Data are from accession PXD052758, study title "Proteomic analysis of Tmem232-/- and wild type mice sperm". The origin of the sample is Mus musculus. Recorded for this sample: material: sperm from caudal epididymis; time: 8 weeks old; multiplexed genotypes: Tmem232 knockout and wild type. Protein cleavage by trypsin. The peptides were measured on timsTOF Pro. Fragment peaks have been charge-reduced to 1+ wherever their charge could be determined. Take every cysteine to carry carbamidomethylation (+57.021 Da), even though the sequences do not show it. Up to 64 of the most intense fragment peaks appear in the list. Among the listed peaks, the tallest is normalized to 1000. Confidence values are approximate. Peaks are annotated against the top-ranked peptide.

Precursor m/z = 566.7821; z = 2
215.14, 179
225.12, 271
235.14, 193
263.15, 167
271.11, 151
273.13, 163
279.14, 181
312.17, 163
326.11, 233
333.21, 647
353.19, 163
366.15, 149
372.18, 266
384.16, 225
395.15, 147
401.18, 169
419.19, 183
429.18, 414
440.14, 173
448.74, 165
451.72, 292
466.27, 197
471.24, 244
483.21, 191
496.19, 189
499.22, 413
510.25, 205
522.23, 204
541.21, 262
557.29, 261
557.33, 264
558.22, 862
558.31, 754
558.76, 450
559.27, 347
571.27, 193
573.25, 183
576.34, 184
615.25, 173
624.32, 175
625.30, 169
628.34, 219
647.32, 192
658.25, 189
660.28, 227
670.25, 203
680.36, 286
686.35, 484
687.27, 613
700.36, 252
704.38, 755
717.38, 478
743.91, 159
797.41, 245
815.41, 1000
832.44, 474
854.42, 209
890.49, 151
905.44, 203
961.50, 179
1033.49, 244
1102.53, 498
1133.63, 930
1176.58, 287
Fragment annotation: none made
Ranked matches: unknown
Observed mass: 1131.550 Da